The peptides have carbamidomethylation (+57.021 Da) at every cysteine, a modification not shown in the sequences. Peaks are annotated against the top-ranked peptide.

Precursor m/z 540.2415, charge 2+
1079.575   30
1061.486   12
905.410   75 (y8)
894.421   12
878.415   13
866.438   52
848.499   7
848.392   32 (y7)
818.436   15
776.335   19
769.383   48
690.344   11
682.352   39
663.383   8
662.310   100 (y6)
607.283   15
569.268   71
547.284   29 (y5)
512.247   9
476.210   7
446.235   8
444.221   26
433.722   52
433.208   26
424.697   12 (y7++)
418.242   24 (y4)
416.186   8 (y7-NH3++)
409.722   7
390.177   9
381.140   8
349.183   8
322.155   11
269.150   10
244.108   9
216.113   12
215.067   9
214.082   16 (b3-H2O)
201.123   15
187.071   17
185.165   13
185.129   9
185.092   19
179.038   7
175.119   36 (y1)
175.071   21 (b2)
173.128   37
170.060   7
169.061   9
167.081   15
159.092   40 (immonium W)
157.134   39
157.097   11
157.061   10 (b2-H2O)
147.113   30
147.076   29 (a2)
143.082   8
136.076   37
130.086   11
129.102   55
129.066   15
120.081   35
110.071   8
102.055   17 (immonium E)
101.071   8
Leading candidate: SSGWDESGVR [secure]
PTMs: none
Precursor mass error: +0.5 ppm
Bond coverage: 6 of 9
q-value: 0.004
Observed mass: 1078.468 Da
Residues the ladder does not order: S7-V9

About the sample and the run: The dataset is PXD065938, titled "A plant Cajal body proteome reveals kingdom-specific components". The sample comes from Nicotiana benthamiana. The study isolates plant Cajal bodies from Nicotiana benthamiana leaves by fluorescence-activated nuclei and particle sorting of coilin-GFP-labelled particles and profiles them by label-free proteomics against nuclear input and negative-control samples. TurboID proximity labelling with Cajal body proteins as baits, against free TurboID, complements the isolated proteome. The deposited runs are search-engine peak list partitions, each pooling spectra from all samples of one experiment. Sample details: material: leaf nuclear fractions and isolated Cajal bodies; extract: fluorescence-activated sorted nuclei and particles, crosslink reversed; method: label-free, Orbitrap Exploris 480, top20 HCD; pooled peak list. The proteins had been digested by trypsin. These are deconvoluted peaks, so an ion of higher charge, the precursor included, can appear at its 1+ m/z.